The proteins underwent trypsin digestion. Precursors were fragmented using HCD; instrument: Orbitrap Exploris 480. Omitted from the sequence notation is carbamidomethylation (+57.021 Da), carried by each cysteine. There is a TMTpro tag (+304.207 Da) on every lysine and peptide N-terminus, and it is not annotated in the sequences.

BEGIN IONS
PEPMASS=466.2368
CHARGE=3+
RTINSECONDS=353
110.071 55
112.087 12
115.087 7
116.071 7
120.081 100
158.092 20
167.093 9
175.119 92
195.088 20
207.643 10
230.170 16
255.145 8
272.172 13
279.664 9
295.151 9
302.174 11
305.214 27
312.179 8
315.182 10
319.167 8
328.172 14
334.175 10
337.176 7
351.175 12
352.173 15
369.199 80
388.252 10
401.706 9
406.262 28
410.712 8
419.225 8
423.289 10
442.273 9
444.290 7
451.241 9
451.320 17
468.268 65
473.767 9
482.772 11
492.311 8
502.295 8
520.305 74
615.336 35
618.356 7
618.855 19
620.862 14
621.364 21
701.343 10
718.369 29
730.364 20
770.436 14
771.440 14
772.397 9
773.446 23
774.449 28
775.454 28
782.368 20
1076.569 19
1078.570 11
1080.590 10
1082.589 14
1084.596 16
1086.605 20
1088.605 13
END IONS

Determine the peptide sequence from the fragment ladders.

The 3+ precursor at m/z 466.2368 corresponds to a neutral mass of 1395.689 Da.

y fragments, read from the C-terminus, starting with one water and one proton (19.018):
y1 175.119: +156.101 = R
y2 312.179: +137.060 = H
y3 369.199: +57.020 = G
y4 468.268: +99.069 = V
y5 615.336: +147.068 = F
y6 730.364: +115.028 = D
From the final y ion to the whole peptide (MH+): 666.33 = a gap (residues unknown)

b series, N-terminal residue first, counted from a proton (1.007):
b1 406.262: +405.255 = T with the terminal +304.21
b2 520.305: +114.043 = N
b4 782.368: +262.063 = perhaps D + M(+15.99), or M + M (order unknown)

Between the cleavages of b 520.305 and y 730.364, by the precursor mass: 147.03 = M(+15.99)

Peptide: TNM[Oxidation]DFVGHR | calculated mass: 1395.689 Da.

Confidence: near certain
Peak labels: 120.081 imm. F, 175.119 y1, 369.199 y3, 520.305 b2, 468.268 y4, 110.071 imm. H, 615.336 y5, 718.369 b4-CH4SO, 406.262 b1, 305.214 cleaved tag, 782.368 b4, 730.364 y6, 195.088 int. GH, 158.092 y1-NH3, 352.173 y3-NH3, 112.087 imm. R-NH3, 295.151 y2-NH3, 167.093 int. GH-CO, 451.241 y4-NH3, 492.311 a2, 502.295 b2-H2O, 312.179 y2